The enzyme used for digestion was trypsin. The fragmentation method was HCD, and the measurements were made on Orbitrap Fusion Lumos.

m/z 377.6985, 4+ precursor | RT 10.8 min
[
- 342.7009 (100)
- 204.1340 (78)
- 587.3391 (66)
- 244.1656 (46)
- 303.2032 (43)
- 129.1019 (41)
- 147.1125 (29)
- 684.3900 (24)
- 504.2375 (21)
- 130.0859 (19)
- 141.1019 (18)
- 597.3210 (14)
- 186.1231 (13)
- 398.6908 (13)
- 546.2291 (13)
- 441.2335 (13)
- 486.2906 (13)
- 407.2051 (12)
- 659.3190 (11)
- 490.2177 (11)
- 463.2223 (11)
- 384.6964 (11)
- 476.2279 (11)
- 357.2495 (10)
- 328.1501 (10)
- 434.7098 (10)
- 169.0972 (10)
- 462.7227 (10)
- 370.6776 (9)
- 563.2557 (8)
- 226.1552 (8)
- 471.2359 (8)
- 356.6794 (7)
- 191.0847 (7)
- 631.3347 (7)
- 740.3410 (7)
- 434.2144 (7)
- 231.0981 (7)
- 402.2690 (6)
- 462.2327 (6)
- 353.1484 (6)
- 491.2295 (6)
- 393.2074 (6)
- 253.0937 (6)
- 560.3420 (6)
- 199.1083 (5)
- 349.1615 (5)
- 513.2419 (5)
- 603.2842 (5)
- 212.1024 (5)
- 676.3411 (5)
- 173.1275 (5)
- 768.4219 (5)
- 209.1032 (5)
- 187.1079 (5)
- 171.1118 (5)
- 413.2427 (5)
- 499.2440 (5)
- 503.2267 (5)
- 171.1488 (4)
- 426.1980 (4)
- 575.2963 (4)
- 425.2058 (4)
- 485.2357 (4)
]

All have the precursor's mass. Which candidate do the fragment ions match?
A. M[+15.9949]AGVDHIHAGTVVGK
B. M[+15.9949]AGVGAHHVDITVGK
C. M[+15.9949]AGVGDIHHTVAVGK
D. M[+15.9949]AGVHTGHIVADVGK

M[+15.9949]AGVDHIHAGTVVGK, choice A. Matched b and y ion counts: 10 for A, 5 for B, 4 for C and 4 for D.

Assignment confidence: high
Interpreted peaks: 129.1019 = y1-H2O, 130.0859 = y1-NH3, 147.1125 = y1, 186.1231 = y2-H2O, 187.1079 = y2-NH3, 191.0847 = a2, 204.1340 = y2, 212.1024 = b3-CH4SO, 303.2032 = y3, 370.6776 = b7(2+), 402.2690 = y4, 426.1980 = b5-CH4SO, 486.2906 = y5-NH3, 503.2267 = b10(2+), 560.3420 = y6, 563.2557 = b6-CH4SO, 603.2842 = b12(2+), 676.3411 = b7-CH4SO, 740.3410 = b7, 768.4219 = y8